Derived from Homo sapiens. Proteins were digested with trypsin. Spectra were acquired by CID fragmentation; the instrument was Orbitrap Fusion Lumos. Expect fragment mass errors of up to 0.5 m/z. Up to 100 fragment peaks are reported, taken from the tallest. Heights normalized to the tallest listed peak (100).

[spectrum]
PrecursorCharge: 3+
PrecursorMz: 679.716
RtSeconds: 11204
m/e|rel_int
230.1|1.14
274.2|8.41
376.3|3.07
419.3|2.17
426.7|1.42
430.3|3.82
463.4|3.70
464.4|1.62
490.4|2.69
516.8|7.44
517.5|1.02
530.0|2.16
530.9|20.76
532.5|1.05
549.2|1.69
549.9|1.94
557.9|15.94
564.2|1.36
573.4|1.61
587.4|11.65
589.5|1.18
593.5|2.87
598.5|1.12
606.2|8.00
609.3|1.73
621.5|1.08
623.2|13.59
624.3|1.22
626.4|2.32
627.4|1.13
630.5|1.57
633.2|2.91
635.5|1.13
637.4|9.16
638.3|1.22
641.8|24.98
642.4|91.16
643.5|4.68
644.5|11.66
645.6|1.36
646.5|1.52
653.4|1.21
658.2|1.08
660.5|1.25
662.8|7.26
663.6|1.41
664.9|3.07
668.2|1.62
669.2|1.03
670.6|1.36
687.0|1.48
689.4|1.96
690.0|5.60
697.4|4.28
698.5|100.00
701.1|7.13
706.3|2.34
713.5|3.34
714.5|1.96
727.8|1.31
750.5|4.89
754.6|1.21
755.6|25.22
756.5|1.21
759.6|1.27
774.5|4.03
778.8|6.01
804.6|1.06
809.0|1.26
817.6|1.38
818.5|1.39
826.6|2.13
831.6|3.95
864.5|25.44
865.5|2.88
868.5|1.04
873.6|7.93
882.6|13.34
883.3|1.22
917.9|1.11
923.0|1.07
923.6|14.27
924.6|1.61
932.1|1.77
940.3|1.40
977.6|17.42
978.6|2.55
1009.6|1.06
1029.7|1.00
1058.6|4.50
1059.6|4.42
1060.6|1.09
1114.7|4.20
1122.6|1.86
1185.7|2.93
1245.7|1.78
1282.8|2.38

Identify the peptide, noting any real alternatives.
(tmt)-SLPDIPAHLNIFSEVR [almost certain]

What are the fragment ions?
[(274.2, "y2"), (490.4, "y4"), (637.4, "y5"), (750.5, "y6"), (864.5, "y7"), (977.6, "y8"), (1114.7, "y9"), (557.9, "y9 2+"), (1185.7, "y10"), (593.5, "y10 2+"), (1282.8, "y11"), (641.8, "y11 2+"), (698.5, "y12 2+"), (430.3, "b2"), (642.4, "b4"), (755.6, "b5"), (923.6, "b7"), (530.9, "b8 2+"), (587.4, "b9 2+"), (644.5, "b10 2+"), (701.1, "b11 2+"), (774.5, "b12 2+"), (882.6, "b14 2+"), (873.6, "b14-H2O 2+"), (638.3, "y5 M+1"), (643.5, "b4 M+1"), (756.5, "b5 M+1"), (865.5, "y7 M+1"), (924.6, "b7 M+1"), (978.6, "y8 M+1")]

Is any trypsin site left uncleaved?
None.

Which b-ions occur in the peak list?
b2, b4, b5, b7, b8, b9, b10, b11, b12 and b14.

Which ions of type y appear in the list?
y2, y4, y5, y6, y7, y8, y9, y10, y11 and y12.

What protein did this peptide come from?
Mediator of RNA polymerase II transcription subunit 14 (MED14, O60244), residues 786 to 801.